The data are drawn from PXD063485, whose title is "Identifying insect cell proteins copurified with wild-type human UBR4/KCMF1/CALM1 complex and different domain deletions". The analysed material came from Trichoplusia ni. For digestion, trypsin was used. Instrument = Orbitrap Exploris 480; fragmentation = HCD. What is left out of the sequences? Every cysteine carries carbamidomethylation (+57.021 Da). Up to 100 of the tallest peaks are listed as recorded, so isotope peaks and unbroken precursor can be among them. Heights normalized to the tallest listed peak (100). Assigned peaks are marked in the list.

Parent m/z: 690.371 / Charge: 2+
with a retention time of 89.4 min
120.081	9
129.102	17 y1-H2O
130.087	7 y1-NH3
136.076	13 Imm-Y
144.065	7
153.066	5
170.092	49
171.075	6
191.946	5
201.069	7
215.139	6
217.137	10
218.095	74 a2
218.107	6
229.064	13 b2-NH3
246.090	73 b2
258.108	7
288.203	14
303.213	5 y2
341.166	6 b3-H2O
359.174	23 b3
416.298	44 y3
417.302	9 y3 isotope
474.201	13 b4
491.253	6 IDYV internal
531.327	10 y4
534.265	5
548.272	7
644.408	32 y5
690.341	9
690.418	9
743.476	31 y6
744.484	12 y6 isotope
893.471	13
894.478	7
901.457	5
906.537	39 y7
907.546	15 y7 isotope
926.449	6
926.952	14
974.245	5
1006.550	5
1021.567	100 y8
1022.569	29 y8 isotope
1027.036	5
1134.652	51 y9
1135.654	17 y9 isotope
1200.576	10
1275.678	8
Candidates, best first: {"NMIDYVIDIRK": "confident"}
PTMs: none
Monoisotopic mass: 1378.7279 Da
Cleavages seen: 8 of 10
Residues the ladder does not order: N1-M2, R10-K11